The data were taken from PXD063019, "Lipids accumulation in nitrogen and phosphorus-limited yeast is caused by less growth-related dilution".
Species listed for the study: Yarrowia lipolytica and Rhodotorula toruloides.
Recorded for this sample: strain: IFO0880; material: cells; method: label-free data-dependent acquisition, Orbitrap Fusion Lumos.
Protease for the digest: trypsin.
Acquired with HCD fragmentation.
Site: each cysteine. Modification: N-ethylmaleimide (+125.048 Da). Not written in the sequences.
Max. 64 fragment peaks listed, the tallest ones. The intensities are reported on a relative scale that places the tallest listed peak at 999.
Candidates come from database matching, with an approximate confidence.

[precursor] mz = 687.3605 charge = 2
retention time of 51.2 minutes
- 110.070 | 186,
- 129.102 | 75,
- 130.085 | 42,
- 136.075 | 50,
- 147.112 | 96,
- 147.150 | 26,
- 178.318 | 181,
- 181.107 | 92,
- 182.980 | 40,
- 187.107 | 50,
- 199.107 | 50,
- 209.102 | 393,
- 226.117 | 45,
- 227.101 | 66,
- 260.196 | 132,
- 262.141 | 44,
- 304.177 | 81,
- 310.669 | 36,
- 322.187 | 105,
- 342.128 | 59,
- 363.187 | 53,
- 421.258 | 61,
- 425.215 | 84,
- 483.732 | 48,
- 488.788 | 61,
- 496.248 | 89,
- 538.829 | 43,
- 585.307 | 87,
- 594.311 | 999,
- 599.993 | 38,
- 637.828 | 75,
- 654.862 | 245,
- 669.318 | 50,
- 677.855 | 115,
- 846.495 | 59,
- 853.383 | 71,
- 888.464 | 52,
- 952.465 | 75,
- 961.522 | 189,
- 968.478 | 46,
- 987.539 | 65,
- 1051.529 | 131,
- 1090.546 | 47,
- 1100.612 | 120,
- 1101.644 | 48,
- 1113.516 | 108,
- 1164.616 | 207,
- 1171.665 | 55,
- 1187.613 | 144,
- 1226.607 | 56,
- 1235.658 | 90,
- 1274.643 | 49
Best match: VSPEDGTLVLTDK, 99%
Molecular formula: C59H100N14O23
Precursor error: -1.5 ppm
Explained intensity: 38%
Organism: Rhodotorula toruloides
Peak labels: {"y1-18": 129.10, "y1-17": 130.09, "y1": 147.11, "b2": 187.11, "y2": 262.14, "int PED": 342.13, "y3": 363.19, "y11-18^2+": 585.31, "y11^2+": 594.31, "y12^2+": 637.83, "y8": 846.50, "y9": 961.52, "y10": 1090.55, "y11": 1187.61, "y12": 1274.64}
Probably mixed in: HALVDM[+15.9949]STIELK [z=2] - b2 209.10, y2 260.20, b3 322.19, b4 421.26, y8 952.47, y9 1051.53, b10 1113.52, y10 1164.62, b11 1226.61, y11 1235.66